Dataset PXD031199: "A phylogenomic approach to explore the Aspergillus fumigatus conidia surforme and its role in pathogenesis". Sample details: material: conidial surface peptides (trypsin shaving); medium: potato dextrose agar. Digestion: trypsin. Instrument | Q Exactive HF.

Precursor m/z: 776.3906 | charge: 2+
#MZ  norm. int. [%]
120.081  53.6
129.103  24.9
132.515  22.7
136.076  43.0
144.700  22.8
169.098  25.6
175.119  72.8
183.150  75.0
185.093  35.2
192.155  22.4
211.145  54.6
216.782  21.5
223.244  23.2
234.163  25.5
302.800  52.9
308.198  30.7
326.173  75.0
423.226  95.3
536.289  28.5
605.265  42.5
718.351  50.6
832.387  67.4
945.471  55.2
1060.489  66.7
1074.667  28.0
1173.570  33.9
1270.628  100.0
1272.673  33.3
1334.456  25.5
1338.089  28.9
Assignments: y1 +R 175.12 | y6 605.27 | y7 +L 718.35 | y8 +N 832.39 | y9 +L 945.47 | y10 +D 1060.49 | y11 +I 1173.57 | y12 +P 1270.63 | b2 +[+42.0106]-AA 185.09 | internal PPI 308.20 | internal PID 326.17
Interpretation: [+42.0106]-AAPPIDLNLNGSGDR
Certainty: 0.99
Close rivals: none found
Mods: acetylation on the N-terminus | Elemental formula: C65H106N20O24 | Calculated monoisotopic mass: 1550.7689 Da | Mass error: -1.4 ppm | Intensity explained: 47% | Bond coverage: 9 of 14 | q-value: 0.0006 | From protein: histone deacetylase (AFUA_2G03390, Q4WI19) | Residues: 2-16 | Observed mass: 1550.767 Da | Residues whose order the peaks leave open: A1-A2, N10-D14